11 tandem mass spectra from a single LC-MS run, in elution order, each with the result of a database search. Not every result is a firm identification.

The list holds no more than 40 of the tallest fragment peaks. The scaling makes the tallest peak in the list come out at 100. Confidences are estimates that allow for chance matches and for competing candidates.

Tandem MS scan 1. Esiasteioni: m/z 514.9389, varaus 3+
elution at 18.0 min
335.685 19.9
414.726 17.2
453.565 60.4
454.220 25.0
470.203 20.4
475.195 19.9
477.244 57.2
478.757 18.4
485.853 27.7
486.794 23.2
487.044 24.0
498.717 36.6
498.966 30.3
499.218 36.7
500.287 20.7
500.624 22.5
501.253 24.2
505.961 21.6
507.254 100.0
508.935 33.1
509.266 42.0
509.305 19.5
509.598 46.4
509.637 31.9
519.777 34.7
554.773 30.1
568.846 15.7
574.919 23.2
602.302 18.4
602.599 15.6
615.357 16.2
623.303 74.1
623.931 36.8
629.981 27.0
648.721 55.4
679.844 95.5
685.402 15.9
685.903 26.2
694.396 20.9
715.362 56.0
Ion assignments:
b7(2+) 414.726
y10(3+) 453.565
y11(3+) 477.244
b8(2+) 478.757
prec-18(3+) 508.935
prec-17(3+) 509.266
prec-17(3+)+i 509.598
y8(2+) 554.773
y9(2+) 623.303
y10(2+) 679.844
y5 715.362
Ranking:
1) IAIHHQQQFQHR, probability 0.75
2) anything else, probability 0.25

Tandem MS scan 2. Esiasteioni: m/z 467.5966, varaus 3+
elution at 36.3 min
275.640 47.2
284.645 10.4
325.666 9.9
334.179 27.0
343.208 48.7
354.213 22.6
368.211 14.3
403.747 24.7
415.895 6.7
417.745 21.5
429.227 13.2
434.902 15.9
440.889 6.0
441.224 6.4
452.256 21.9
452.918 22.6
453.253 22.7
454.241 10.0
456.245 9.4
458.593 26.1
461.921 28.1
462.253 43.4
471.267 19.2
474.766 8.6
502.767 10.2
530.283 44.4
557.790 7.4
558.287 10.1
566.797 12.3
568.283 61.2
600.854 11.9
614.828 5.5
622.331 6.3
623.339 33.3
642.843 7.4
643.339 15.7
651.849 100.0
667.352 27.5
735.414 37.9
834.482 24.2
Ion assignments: no assignments
Ranking: unidentified

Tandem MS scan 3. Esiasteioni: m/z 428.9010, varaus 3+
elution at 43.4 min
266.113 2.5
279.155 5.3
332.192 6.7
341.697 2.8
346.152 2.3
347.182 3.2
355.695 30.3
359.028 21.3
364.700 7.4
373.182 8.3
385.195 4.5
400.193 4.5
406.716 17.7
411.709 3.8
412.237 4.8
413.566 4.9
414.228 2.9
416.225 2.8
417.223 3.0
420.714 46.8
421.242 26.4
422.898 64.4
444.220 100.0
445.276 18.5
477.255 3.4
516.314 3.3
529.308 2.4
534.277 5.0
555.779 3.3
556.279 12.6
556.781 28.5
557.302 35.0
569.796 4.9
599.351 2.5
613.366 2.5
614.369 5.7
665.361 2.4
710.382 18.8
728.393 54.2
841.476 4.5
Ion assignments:
b5(2+) 279.155
y3 332.192
y7-18(2+) 355.695
y7(2+) 364.700
b3 373.182
b7(2+) 385.195
b8-18(2+) 411.709
y8-18(2+) 412.237
a4 416.225
b8(2+) 420.714
y8(2+) 421.242
prec-18(3+) 422.898
b4 444.220
y4 445.276
b9(2+) 477.255
y5 516.314
a5 529.308
b10(2+) 534.277
y11-17(2+) 556.279
b5 557.302
b11(2+) 569.796
y6 599.351
y7-18 710.382
y7 728.393
y8 841.476
Ranking:
1) RDTALET[-18.0106]ALNAK, probability 0.55
2) RDTALE[-18.0106]TALNAK, probability 0.35
The site of the modification is ambiguous.
Protein match: SWI/SNF-related matrix-associated actin-dependent regulator of chromatin subfamily A member 4 (Smarca4, Q3TKT4); Residues: 426-437

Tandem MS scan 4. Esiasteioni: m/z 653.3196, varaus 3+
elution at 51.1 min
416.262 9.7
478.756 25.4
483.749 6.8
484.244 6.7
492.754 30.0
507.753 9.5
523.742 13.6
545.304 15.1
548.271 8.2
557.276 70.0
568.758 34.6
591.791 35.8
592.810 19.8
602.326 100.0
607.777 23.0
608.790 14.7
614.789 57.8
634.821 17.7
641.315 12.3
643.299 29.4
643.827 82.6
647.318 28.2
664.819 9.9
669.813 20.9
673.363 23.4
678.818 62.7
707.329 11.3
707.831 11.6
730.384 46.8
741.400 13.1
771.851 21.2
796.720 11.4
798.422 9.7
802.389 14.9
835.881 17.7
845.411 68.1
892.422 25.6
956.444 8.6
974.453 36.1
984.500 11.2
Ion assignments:
y3 416.262
b10-18(2+) 483.749
b10-17(2+) 484.244
b10(2+) 492.754
y4 545.304
b11-18(2+) 548.271
b11(2+) 557.276
y5 602.326
b12(2+) 614.789
b13(2+) 643.299
prec-18(3+) 647.318
b14-18(2+) 669.813
y6 673.363
b14(2+) 678.818
b15(2+) 707.329
b15(2+)+i 707.831
y7 730.384
b8 741.400
b16(2+) 771.851
b9 798.422
b17(2+) 835.881
y8 845.411
b18(2+) 892.422
y9-18 956.444
y9 974.453
b10 984.500
Ranking:
1) AGVGR[+14.0157]ASQGWEDGAGEQLR, probability 0.80
2) anything else, probability 0.20

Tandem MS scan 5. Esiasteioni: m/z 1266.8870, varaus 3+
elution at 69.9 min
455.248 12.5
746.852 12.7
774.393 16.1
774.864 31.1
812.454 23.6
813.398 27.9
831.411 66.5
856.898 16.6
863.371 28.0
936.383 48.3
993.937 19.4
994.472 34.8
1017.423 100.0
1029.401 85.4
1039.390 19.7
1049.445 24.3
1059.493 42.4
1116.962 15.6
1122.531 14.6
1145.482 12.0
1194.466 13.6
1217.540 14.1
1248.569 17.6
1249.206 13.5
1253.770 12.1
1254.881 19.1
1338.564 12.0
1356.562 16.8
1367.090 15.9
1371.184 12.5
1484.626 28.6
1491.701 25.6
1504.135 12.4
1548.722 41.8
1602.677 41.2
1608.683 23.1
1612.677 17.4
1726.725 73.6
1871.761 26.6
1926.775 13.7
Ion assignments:
y7 774.393
y15(2+) 774.864
y8 831.411
b17-18(2+) 863.371
y19(2+) 993.937
y9 994.472
b11-17 1049.445
b22-18(2+) 1116.962
y10 1122.531
b23-18(2+) 1145.482
y12-18 1248.569
y25(2+) 1338.564
b14-17 1356.562
y26(2+) 1367.090
b29(2+) 1484.626
y14 1491.701
b30-18(2+) 1504.135
y15 1548.722
b16-17 1612.677
b17-17 1726.725
b19-17 1926.775
Ranking:
1) QPSGGQMHSGVGSYQQNS[-18.0106]MGSYGPQGSQYGPQGGYPR, probability 0.15
2) QPSGGQMHSGVGS[-18.0106]YQQNSMGSYGPQGSQYGPQGGYPR, probability 0.10
3) QPSGGQMHSGVGSYQQNSMGS[-18.0106]YGPQGSQYGPQGGYPR, probability 0.10
4) anything else, probability 0.65
The site of the modification is ambiguous.

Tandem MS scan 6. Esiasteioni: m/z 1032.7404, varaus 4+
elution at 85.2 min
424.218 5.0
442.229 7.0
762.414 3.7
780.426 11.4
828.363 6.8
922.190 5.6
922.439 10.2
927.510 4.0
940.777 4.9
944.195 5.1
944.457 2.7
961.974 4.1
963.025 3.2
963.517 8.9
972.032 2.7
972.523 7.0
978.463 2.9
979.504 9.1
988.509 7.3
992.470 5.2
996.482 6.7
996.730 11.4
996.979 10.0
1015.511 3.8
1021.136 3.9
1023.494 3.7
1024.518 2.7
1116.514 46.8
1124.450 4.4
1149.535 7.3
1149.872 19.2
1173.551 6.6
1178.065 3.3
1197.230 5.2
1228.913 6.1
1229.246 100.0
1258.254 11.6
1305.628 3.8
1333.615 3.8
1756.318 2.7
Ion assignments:
b5-18 424.218
b5 442.229
b9-18 762.414
b9 780.426
y26(3+) 940.777
y38(4+) 996.482
y38(4+)+i 996.730
y38(4+)+2i 996.979
y31(3+) 1116.514
y10 1149.535
y35(3+) 1229.246
y36(3+) 1258.254
y12 1333.615
Ranking:
1) SGPLSPAAVPGNQMPPRPPSGQSDSIMHPSMNQSSIAQDR with an M+1 precursor, probability 0.40
2) SGPLSPAAVPGN[+0.9840]QMPPRPPSGQSDSIMHPSMNQSSIAQDR, probability 0.10
3) anything else, probability 0.50
A deamidated peptide is hard to tell from a heavier isotope of the unmodified one.

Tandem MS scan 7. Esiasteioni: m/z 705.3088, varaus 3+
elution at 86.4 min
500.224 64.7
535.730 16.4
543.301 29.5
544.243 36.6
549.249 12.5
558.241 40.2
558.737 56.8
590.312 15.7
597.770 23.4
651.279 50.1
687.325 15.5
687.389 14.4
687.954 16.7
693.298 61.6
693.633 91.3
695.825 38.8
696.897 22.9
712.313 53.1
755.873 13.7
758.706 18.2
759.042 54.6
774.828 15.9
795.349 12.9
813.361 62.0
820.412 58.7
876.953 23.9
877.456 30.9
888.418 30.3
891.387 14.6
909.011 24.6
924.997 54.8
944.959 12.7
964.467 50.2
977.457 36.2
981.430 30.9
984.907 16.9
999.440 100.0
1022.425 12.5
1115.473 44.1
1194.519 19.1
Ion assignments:
y8(2+) 500.224
y5 549.249
y6 712.313
y7-18 795.349
y7 813.361
y8-18 981.430
y18-17(2+) 984.907
y8 999.440
b11 1115.473
Ranking:
1) QYANDNGVD[-18.0106]GVWTYDDATK, probability 0.20
2) QYAND[-18.0106]NGVDGVWTYDDATK, probability 0.15
3) anything else, probability 0.65
The site of the modification is ambiguous.

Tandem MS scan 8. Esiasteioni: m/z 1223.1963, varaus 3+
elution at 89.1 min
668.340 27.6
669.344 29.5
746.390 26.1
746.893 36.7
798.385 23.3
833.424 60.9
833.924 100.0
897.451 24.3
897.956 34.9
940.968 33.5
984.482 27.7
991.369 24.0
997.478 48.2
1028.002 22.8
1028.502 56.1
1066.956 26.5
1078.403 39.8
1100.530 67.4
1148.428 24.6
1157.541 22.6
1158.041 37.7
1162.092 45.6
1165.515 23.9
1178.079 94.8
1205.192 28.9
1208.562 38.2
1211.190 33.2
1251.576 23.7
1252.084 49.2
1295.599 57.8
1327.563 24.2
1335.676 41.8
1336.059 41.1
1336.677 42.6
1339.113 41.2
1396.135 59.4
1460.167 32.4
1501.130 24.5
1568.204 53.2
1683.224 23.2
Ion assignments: no assignments
Ranking: unknown

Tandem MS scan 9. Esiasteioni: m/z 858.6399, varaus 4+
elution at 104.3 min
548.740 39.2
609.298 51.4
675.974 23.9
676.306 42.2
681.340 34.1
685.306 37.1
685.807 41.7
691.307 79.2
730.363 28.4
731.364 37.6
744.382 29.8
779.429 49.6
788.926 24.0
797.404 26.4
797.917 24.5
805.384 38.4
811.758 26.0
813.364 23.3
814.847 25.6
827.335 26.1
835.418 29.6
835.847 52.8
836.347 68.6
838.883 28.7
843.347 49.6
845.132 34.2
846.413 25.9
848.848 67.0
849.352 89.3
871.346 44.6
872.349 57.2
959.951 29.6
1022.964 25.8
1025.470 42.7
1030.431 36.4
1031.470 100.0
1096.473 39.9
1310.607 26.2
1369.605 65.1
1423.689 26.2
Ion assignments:
y10(2+) 548.740
y5 609.298
int(PQPNLM) 681.340
y13(2+) 691.307
y15(2+) 813.364
y19-17(2+) 1022.964
y19(2+) 1031.470
y10 1096.473
b15 1369.605
Ranking:
1) TEPGIGPEGNMGTGAPQPNLMPSTPDSGMYSPSR with an M+1 precursor, probability 0.60
2) anything else, probability 0.40

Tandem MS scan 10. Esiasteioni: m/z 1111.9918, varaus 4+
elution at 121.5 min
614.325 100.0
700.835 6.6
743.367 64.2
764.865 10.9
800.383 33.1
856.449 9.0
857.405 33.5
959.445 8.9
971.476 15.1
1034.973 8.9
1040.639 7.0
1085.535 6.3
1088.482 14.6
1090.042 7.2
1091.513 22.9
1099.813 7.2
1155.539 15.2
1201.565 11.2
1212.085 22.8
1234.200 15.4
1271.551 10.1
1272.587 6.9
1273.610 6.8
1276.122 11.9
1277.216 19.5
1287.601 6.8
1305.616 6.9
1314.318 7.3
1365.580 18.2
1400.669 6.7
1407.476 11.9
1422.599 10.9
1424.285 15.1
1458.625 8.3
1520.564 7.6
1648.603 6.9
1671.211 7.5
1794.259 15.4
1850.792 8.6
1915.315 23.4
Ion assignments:
y5 614.325
b13(2+) 700.835
y6 743.367
b14(2+) 764.865
b15(2+) 800.383
y7 856.449
b16(2+) 857.405
b9 959.445
y8 971.476
b19(2+) 1034.973
b10 1088.482
b20(2+) 1091.513
b21(2+) 1155.539
b11 1201.565
b22(2+) 1212.085
y23(2+) 1365.580
b13 1400.669
y24(2+) 1422.599
b30(2+) 1671.211
b32(2+) 1794.259
b33(2+) 1850.792
b34(2+) 1915.315
Ranking:
1) SDASREELAELAQQANPEEIQLGEDEDEDEMDLEPNEVR with an M+2 precursor, probability 0.90
Molecular formula: C180H284N50O79S; Calculated monoisotopic mass: 4441.9463 Da; Backbone bonds with an ion: 16 of 38; Protein match: Pre-mRNA-splicing factor SYF1 (Xab2, Q9DCD2); Residues: 800-838

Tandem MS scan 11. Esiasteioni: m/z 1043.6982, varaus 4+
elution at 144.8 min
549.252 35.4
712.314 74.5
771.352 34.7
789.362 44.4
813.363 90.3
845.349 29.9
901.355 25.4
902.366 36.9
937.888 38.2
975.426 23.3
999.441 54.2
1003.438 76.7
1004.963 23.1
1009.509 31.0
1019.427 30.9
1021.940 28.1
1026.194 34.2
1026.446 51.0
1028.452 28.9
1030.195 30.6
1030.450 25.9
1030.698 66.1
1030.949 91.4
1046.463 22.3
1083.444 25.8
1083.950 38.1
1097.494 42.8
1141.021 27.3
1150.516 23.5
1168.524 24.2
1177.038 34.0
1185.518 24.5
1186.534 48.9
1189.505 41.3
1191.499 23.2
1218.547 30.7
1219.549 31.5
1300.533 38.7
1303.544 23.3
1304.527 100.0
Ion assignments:
y5 549.252
y6 712.314
b8-18 771.352
b8 789.362
y7 813.363
b10 975.426
y8 999.441
b11-18 1028.452
b11 1046.463
y11 1300.533
Ranking:
1) GETTTEAVDAAT[+79.9663]AEKVFKQY[+79.9663]ANDNGVDGEWTYDDATK with an M+1 precursor, probability 0.55
2) GETTTEAVDAAT[+79.9663]AEKVFKQY[+79.9663]ANDN[+0.9840]GVDGEWTYDDATK, probability 0.20
3) anything else, probability 0.25
A deamidated peptide is hard to tell from a heavier isotope of the unmodified one.

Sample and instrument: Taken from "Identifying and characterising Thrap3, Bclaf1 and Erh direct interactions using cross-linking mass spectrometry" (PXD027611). Sample: Mus musculus. The sample: strain: mouse embryonic stem cells; material: nuclear extract; treatment: DSSO cross-linking; extract: anti-ARID1A immunoprecipitation, high-pH reversed-phase fractionated. Digestion enzyme: trypsin. Fragmentation by CID; spectra measured on Orbitrap Fusion Lumos.